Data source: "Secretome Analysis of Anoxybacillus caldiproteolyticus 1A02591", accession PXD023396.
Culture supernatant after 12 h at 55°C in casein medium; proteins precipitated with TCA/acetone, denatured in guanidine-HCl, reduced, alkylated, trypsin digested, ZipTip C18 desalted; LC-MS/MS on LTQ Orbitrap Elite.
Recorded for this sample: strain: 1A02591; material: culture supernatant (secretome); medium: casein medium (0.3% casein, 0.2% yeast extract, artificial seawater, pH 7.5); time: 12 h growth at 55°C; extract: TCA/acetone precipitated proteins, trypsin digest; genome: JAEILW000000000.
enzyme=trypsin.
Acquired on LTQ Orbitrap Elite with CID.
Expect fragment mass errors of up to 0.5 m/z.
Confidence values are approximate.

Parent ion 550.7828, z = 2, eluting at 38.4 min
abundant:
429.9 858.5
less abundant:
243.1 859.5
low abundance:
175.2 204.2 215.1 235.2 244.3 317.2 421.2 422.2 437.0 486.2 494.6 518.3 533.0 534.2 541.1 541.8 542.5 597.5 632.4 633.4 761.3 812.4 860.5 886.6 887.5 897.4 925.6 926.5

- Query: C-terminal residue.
  Arginine, written R.

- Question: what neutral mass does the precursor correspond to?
  Subtract 1.00728 from the m/z and multiply the result by 2: 1099.551 Da.

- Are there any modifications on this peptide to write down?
  No, nothing to report.

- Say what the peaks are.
  858.5 [y7], 429.9 [y7++], 494.6 [y8++ +E], 243.1 [b2 +IE], 926.5 [b8], 215.1 [a2], 541.8 [parent-H2O++], 859.5 [y7 iso1]

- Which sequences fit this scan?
  IEPNETLER
Match probability: 0.99
Could also be: -

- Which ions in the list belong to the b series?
  b2 and b8.

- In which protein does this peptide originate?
  Putative phosphoesterase HNR31_001748 (HNR31_001748, A0A7V9Z6H1), residues 86 to 94.

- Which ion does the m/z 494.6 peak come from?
  m/z 494.6 is due to y8++, that is, the last 8 residues (EPNETLER), charge 2+.